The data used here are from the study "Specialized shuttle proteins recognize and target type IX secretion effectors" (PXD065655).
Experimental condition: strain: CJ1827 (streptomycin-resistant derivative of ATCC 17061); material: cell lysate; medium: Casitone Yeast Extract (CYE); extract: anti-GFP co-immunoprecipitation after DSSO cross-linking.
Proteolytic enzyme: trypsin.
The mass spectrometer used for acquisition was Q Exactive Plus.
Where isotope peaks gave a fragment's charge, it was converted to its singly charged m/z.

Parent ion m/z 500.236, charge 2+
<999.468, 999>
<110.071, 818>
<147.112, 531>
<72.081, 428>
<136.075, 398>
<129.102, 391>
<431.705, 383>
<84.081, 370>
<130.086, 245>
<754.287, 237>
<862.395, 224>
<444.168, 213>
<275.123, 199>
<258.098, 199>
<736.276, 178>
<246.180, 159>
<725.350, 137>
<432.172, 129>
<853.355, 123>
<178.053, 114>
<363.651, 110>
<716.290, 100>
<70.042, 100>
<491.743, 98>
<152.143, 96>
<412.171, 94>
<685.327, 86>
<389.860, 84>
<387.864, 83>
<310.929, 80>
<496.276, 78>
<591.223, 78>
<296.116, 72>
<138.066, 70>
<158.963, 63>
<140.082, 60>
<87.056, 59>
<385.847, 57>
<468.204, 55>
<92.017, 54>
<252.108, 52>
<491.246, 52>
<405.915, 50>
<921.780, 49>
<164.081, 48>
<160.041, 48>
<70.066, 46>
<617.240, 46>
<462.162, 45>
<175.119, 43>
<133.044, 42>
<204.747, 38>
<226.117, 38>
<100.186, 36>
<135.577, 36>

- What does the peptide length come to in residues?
  8 residues.

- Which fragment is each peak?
  147.112 y_1, 246.180 y_2, 496.276 y_4, 725.350 y_6, 862.395 y_7, 431.705 y_7++, 275.123 b_2, 591.223 b_5, 296.116 b_5++, 754.287 b_6, 853.355 b_7, 129.102 y_1-H2O, 130.086 y_1-NH3, 736.276 b_6-H2O, 252.108 int(HN), 72.081 imm(V), 84.081 imm(K-NH3), 87.056 imm(N), 110.071 imm(H), 136.075 imm(Y)

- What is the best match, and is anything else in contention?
  HHNDSYVK
Confidence in the match: 99%

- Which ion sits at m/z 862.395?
  The peak at m/z 862.395 is y_7: the last 7 residues (HNDSYVK), charge 1+.